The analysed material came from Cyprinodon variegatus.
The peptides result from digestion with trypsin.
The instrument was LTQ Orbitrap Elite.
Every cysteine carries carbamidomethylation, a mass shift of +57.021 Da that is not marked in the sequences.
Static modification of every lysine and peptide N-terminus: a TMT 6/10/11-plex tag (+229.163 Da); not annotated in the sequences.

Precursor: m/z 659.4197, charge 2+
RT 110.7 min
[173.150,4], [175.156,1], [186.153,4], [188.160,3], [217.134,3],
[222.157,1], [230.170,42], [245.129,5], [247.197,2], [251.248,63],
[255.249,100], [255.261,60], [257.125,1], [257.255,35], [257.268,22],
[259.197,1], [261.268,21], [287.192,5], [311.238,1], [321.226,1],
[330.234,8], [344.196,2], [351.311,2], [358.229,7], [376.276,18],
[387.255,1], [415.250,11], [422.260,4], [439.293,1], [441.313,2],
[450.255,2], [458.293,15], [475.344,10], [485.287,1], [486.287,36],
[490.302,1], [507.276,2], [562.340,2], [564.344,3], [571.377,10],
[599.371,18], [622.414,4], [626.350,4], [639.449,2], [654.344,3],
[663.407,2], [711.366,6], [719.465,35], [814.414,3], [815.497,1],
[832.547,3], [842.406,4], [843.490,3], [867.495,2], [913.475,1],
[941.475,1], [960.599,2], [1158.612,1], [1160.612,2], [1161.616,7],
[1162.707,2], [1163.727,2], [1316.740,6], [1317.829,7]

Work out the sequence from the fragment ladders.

Precursor at m/z 659.4197 and 2+, hence neutral mass 1316.825 Da.

Take water plus a proton (19.018) as the start and read the y series from the C-terminus:
y1 376.276: +357.258 = K(+229.16)
y2 475.344: +99.068 = V
y3 622.414: +147.070 = F
y4 719.465: +97.051 = P
y5 832.547: +113.082 = L/I
y(n) 960.599: +128.052 = a gap, perhaps Q, or A + G
From the final y ion to the full peptide (MH+): 357.23 = Q with the terminal +229.16

b ladder, starting at 1.007 for a proton, read from the N-terminus:
b1 358.229: +357.222 = Q with the terminal +229.16
b2 415.250: +57.021 = G
b3 486.287: +71.037 = A
b4 599.371: +113.084 = L/I
b6 843.490: +244.119 = a gap, perhaps F + P, or L/I + M
Taking water and the last b ion from MH+ leaves 456.33 = a gap, perhaps K(+229.16) + V

For the matched peptide, QGAIPFVK, the calculated mass is 1316.822 Da. These steps cannot tell L from I.

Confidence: confident
Fragment annotation: 230.17 = cleaved tag, 486.29 = b3, 719.47 = y4, 599.37 = b4, 376.28 = y1, 458.29 = a3, 415.25 = b2, 571.38 = a4, 475.34 = y2, 330.23 = a1, 358.23 = b1, 1317.83 = parent, 622.41 = y3, 832.55 = y5, 843.49 = b6, 960.60 = y7, 344.20 = internal PFV, 387.26 = a2, 815.50 = a6
Probably mixed in: GYGFGMVK, 2+, precursor 658.88. Ions: 450.26 = b2, 507.28 = b3, 654.34 = b4, 663.41 = y4, 711.37 = b5, 842.41 = b6, 867.50 = y6, 941.48 = b7